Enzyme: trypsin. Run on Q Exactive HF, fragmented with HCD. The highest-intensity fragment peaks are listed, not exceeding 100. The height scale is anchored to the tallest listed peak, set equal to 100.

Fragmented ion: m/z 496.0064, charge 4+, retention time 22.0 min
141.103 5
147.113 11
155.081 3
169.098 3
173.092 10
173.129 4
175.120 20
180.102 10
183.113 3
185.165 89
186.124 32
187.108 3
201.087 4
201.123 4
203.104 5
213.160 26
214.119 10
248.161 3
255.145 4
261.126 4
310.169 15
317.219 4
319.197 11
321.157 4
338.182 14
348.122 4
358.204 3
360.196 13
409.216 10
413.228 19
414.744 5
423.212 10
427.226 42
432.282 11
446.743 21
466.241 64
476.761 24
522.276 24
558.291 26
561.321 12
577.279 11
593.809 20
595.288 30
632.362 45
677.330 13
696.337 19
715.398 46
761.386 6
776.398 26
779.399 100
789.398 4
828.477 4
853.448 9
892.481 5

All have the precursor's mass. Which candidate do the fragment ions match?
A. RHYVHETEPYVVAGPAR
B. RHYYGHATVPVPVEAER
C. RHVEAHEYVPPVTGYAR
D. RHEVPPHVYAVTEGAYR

Option D. Number of matched b and y ions: 1 for A, 1 for B, 4 for C and 14 for D.

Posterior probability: 0.99
Peak annotations:
y1 175.120
y2 338.182
y3 409.216
y4 466.241
y5 595.288
y6 696.337
b3 423.212
b4 522.276
b5²⁺ 310.169
b7 853.448
b7²⁺ 427.226
b8²⁺ 476.761
b9²⁺ 558.291
b10²⁺ 593.809
y2-NH3 321.157
y5-H2O 577.279
b3-H2O²⁺ 203.104
Likely interfering peptide: VIM[+15.9949]AELATK [z=2] - y1 147.113, b2 213.160, y2 248.161, y3 319.197, b3 360.196, y4 432.282, y5 561.321, y6 632.362, y7 779.399, y8 892.481